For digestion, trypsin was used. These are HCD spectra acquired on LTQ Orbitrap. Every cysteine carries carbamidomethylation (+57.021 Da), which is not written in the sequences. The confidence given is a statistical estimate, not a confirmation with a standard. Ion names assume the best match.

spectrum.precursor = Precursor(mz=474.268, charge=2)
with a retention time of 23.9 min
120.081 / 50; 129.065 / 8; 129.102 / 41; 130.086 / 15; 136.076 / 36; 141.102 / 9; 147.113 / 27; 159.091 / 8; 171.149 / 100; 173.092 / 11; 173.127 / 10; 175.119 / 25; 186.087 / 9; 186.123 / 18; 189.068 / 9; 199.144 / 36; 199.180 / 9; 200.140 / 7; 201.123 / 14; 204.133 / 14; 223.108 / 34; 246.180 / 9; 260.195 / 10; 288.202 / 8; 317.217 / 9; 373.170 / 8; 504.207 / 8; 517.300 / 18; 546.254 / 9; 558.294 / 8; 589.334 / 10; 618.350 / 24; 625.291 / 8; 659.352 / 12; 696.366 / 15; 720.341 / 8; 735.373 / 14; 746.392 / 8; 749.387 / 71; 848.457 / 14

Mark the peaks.
171.149 a2; 749.387 y7; 129.102 y1-H2O; 199.144 b2; 147.113 y1; 618.350 y6; 517.300 y5; 130.086 y1-NH3; 848.457 y8; 173.092 internal TA; 317.217 y3; 246.180 y2; 373.170 internal TAEA

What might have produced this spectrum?
VVMTAEAVK (almost certain)

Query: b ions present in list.
b2.

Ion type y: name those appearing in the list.
y1, y2, y3, y5, y6, y7 and y8.